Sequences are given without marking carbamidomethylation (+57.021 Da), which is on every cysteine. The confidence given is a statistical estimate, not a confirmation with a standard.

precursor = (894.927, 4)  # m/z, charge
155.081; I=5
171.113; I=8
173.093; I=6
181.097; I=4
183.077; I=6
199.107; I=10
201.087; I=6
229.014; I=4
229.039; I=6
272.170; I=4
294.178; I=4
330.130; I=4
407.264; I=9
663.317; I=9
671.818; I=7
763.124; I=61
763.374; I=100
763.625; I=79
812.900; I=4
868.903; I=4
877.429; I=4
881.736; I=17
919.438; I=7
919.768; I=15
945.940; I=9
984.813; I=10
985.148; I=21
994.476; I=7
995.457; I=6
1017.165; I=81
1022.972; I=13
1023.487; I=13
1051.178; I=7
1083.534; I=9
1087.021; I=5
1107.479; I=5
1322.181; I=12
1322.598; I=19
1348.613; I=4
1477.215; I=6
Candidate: EAEPTPPVLPDEEKGPPGPAPEPEREAETEPER
Probability: 0.90
Could also be: none
Modifications: none
Theoretical neutral mass: 3575.6904 Da
Intensity explained: 39%
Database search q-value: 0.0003
Taxon: Homo sapiens
Residues the ladder does not order: E1-A2, P4-T5, P7-V8, P10-E13, P17-G18, P19-E22, P23-R33
Assigned peaks: a2 = 173.093 | b2-H2O = 183.077 | b2 = 201.087 | b3 = 330.130 | int PPVL = 407.264 | y18+++ = 663.317 | y11++ = 671.818 | y15++ = 868.903 | y24+++ = 881.736 | y25+++ = 919.438 | y25+++ isotope = 919.768 | y17++ = 945.940 | y27+++ = 984.813 | y27+++ isotope = 985.148 | y18++ = 994.476 | y28+++ = 1017.165 | y19++ = 1022.972 | y20++ = 1087.021

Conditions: The specimen is from Homo sapiens. Experimental condition: material: frontal cortex; clinical group: Alzheimer's disease. Digestion: trypsin. These are HCD spectra acquired on Orbitrap Eclipse.